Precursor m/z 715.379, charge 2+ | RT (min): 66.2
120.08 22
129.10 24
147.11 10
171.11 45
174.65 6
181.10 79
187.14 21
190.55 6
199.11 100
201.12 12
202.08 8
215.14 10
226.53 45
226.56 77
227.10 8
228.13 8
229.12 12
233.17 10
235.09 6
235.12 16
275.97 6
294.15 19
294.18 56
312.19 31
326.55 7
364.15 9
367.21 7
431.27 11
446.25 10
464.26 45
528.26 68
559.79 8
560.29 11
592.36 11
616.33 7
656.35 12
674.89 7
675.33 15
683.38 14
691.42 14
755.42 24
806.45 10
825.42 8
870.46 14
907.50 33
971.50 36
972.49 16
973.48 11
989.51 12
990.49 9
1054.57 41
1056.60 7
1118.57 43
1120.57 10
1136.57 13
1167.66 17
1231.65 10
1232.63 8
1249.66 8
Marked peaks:
  147.11 y1 +K
  294.15 y2 +M(+15.99)
  528.26 y4 +PH
  656.35 y5 +K
  755.42 y6 +V
  870.46 y7 +D
  971.50 y8 +T
  1118.57 y9 +F
  559.79 y9++
  1231.65 y10 +I
  616.33 y10++
  199.11 b2 +PT
  312.19 b3 +I
  675.33 b6 +FTD
  129.10 y1-H2O
  367.21 y3-CH4SO
  464.26 y4-CH4SO
  592.36 y5-CH4SO
  691.42 y6-CH4SO
  806.45 y7-CH4SO
  907.50 y8-CH4SO
  1054.57 y9-CH4SO
  181.10 b2-H2O
  294.18 b3-H2O
  560.29 b10-NH3++
  171.11 a2
  683.38 precursor-CH4SO++
  187.14 internal-TI-CO
  215.14 internal-TI
  235.12 internal-PH
  364.15 internal-FTD
  120.08 immonium F
Call: PTIFTDVKPHM(+15.99)K
Chance of being right: 0.99
Mods: oxidation on M11
Molecular formula: C65H104N16O18S
Monoisotopic mass: 1428.7435 Da
Intensity explained: 71%
Cleavages seen: 9 of 11
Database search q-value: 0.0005
Precursor neutral mass: 1428.743 Da
Stretches of unproven order: P1-T2, P9-H10

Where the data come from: In terms of species, the sample is from Fomitopsis pinicola. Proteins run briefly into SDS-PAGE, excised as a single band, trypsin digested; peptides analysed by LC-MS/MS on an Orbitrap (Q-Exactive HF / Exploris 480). The peptides come from proteins digested with trypsin. The spectra were recorded on Orbitrap Exploris 480.